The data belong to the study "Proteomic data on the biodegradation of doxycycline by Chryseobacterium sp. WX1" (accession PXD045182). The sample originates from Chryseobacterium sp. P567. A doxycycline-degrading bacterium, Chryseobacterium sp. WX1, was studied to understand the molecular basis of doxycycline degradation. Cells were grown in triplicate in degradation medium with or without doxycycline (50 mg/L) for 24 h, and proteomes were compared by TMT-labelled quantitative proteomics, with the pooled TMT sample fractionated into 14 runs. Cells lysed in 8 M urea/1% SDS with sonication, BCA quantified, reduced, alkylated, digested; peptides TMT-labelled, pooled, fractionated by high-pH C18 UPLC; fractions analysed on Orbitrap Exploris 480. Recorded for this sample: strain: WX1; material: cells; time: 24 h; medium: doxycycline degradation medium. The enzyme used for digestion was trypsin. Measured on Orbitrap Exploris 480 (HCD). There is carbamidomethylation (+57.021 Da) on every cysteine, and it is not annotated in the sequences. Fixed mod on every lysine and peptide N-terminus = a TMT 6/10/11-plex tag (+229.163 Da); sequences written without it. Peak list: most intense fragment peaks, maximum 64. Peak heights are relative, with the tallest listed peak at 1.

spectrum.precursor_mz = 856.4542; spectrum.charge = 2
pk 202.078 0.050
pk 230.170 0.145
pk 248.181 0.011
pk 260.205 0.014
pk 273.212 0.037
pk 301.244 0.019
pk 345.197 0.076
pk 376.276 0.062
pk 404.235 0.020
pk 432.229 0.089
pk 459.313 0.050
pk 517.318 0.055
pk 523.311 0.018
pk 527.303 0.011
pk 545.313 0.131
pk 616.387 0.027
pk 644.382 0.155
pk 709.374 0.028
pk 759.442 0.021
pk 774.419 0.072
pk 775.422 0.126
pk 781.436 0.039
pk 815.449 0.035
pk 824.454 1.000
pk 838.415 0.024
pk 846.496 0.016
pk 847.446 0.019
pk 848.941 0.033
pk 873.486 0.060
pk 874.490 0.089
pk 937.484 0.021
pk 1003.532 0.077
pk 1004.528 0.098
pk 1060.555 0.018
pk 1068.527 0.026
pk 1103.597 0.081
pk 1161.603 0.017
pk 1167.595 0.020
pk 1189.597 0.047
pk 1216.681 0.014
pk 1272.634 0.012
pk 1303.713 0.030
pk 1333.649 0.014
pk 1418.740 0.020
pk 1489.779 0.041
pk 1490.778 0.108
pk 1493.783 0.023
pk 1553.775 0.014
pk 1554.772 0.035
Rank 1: DSIVMVEGEM(+15.99)K [confident, 99%]
Mods: oxidation on M10 | Theoretical neutral mass: 1710.8938 Da | Share of listed intensity explained: 84% | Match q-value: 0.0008
Fragment ions: 824.454 precursor-CH4SO++; 644.382 b4+; 230.170 cleaved tag; 545.313 b3+; 775.422 b5+; 1004.528 y7-CH4SO+; 874.490 b6+; 432.229 b2+; 1103.597 y8-CH4SO+; 1003.532 b7+; 345.197 b1+; 774.419 y5-CH4SO+; 376.276 y1+; 873.486 y6-CH4SO+; 517.318 a3+; 459.313 y2-CH4SO+; 1189.597 b9+; 1303.713 y10-CH4SO+; 709.374 y4+; 616.387 a4+; 1068.527 y7+; 838.415 y5+; 937.484 y6+; 404.235 a2+; 1167.595 y8+; 847.446 precursor-H2O++; 523.311 y2+; 1060.555 b8+; 1161.603 a9+; 846.496 a6+; 1216.681 y9-CH4SO+; 1272.634 b10-CH4SO+; 527.303 b3-H2O+